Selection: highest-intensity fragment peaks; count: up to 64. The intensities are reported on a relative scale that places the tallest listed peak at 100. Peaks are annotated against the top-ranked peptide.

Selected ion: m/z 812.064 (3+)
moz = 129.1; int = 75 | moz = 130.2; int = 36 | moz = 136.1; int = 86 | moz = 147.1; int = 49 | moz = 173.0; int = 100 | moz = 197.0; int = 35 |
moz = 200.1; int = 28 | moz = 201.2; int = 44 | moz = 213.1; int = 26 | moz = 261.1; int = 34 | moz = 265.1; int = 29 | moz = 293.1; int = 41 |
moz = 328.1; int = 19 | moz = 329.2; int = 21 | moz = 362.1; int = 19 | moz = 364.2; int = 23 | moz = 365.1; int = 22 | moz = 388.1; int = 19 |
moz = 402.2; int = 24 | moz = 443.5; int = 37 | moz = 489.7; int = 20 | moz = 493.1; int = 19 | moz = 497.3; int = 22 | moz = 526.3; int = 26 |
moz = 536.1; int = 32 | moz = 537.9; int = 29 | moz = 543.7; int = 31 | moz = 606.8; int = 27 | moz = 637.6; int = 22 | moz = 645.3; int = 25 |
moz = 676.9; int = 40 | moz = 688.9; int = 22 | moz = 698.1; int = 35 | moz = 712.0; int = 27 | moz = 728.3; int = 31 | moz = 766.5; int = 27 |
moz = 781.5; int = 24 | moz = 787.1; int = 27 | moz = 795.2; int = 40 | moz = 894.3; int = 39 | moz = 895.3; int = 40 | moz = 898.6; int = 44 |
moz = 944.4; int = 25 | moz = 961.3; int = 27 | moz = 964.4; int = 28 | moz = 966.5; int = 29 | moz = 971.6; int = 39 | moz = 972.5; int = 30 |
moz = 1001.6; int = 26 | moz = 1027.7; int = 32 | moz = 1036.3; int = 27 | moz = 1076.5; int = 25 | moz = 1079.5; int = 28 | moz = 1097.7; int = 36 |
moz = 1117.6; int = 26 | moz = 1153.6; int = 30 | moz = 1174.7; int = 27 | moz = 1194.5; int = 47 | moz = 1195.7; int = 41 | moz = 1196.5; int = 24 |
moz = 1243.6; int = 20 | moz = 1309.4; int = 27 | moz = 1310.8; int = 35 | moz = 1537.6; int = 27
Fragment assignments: 795.2 y6, 894.3 y7, 1194.5 y10, 1309.4 y11, 712.0 y12++, 1537.6 y13, 971.6 y17++, 1036.3 y18++, 1117.6 y19++, 201.2 b2, 493.1 b4, 173.0 a2, 364.2 b3 or b6++, 136.1 imm. Y
Candidate: SIYEFSAVDIDGNEVSLEKYR
Match probability: 90%
PTMs: none | Molecular formula: C108H164N26O38 | Calculated monoisotopic mass: 2433.1700 Da | Matched intensity: 28% | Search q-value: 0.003 | Observed mass: 2433.170 Da

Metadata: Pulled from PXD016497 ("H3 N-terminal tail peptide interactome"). Biological source: Xenopus laevis. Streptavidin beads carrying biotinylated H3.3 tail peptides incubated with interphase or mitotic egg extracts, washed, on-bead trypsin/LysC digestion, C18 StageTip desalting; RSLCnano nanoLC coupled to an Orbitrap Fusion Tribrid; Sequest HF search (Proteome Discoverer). The proteins were cleaved with trypsin. Which fragmentation method? HCD. Expect fragment mass errors of up to 0.5 m/z.